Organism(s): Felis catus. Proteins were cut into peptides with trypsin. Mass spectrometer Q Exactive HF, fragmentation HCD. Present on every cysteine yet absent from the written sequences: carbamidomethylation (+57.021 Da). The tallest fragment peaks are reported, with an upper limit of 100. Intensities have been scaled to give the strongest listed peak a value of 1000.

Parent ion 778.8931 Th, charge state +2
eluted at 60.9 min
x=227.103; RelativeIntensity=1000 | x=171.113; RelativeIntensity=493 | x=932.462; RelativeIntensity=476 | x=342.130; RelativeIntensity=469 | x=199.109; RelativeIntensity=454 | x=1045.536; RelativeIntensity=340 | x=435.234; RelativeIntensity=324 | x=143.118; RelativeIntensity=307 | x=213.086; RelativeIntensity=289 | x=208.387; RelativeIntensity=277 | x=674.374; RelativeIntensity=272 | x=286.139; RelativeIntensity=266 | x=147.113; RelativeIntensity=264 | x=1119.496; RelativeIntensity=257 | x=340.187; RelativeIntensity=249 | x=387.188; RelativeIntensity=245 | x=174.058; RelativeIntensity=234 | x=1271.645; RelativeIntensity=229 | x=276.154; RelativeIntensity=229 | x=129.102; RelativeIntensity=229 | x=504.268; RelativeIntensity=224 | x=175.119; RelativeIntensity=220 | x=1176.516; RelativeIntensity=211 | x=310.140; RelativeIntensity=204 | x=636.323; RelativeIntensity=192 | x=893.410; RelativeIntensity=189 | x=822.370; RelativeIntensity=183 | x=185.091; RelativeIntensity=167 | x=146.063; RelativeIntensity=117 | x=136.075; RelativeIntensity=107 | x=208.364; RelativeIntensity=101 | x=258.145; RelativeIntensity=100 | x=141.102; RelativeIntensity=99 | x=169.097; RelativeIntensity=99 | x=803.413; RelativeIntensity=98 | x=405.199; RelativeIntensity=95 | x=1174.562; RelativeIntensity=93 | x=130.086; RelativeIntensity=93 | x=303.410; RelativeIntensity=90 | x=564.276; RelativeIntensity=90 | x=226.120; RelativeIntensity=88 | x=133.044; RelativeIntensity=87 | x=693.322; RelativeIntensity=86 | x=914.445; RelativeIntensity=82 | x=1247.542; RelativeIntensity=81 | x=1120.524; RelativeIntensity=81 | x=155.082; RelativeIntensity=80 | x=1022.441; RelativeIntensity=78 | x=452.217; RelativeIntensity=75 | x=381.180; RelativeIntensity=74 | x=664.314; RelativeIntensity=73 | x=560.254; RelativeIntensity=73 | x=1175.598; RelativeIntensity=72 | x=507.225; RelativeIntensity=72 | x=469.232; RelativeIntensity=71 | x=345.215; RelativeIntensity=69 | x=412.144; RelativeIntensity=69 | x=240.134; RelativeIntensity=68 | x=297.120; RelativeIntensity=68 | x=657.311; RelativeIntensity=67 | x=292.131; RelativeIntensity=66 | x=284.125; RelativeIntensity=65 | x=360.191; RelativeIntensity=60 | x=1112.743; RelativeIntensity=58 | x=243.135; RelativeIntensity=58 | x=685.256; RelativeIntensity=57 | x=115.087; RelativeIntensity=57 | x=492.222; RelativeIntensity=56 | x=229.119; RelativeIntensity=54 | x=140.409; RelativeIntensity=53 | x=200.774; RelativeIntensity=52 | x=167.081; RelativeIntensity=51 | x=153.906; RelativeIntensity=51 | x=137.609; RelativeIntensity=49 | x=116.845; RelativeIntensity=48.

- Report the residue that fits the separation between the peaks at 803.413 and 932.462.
  Subtraction gives 129.049, which matches the residue mass of glutamate (E) (129.043).

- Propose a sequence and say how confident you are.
  1. VADPEIEEGLVEEK, probability 0.99

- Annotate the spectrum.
  y1-18 (129.10), y1-17 (130.09), a2 (143.12), y1 (147.11), b2 (171.11), a3 (258.15), y2 (276.15), int(ADP) (284.13), b3 (286.14), int(PEI) (340.19), int(DPE) (342.13), y3-18 (387.19), y3 (405.20), int(PEIE) (469.23), y4 (504.27), y11(2+) (636.32), y6 (674.37), y7 (803.41), y8-18 (914.45), y8 (932.46), y9 (1045.54), y10 (1174.56), y11 (1271.65)

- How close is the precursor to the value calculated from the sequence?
  The error is +6.4 ppm, given a calculated m/z of 778.8881.